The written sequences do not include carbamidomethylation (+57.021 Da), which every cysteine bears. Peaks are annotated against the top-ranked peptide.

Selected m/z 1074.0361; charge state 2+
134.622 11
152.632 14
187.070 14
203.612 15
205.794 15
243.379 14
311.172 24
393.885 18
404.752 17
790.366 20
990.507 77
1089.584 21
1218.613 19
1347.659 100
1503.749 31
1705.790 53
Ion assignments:
mz,ion
311.172,b3-H2O
990.507,y8
1089.584,y9
1218.613,y10
1347.659,y11
1503.749,y13
1705.790,y15
Possible sequences: {"VTQLDSGVEEVSLQDIQMR": "90%"}
Molecular formula: C89H151N25O34S; Calculated monoisotopic mass: 2146.0576 Da; Mass error: +0.0 ppm; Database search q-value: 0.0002; Precursor neutral mass: 2146.058 Da

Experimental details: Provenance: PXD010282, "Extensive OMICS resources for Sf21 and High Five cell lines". Organisms in this study: Spodoptera frugiperda and Trichoplusia ni. Conditions of this sample: strain: High Five; material: cells; extract: tryptic peptides, high pH reversed-phase prefractionated; method: MaxQuant Andromeda peak list, HCD FTMS. The peptides come from proteins digested with trypsin. Fragment peaks have been charge-reduced to 1+ wherever their charge could be determined.